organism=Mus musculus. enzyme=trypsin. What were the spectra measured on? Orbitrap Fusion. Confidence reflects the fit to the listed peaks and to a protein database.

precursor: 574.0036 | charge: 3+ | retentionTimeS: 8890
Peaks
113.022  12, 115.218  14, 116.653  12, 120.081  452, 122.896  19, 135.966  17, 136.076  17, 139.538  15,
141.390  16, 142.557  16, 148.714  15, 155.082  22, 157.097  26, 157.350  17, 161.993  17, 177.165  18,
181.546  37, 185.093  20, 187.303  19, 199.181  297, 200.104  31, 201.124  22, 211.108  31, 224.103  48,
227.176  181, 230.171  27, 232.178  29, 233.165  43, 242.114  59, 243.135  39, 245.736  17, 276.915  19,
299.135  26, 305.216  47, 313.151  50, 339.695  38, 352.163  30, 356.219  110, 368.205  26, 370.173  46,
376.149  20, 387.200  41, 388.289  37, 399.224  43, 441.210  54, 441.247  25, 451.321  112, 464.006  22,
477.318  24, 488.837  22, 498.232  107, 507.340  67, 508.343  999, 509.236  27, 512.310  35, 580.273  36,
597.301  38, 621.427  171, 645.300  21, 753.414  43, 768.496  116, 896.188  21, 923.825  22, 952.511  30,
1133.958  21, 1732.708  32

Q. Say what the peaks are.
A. {"y1 +K[TMTpro]": 451.321, "y2 +G": 508.343, "y3 +L": 621.427, "y4 +F": 768.496, "b2 +LI": 227.176, "b3 +E": 356.219, "b5 +VG": 512.310, "b8 +PSG": 753.414, "b10 +AQ": 952.511, "a2": 199.181, "int GP": 155.082, "int VG": 157.097, "int PS": 185.093, "int AQ": 200.104, "int GPS-H2O": 224.103, "int GPS": 242.114, "int IE": 243.135, "int GPSG": 299.135, "int PSGA": 313.151, "int IEVG": 399.224, "int PSGAQ": 441.210, "immonium F": 120.081, "tag ion": 305.216}

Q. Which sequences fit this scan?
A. LIEVGPSGAQFLGK[TMTpro]
Estimated confidence: 0.99
Other candidates: nothing close

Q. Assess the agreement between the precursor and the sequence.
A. From the calculated m/z, 574.0037, an error of -0.1 ppm follows.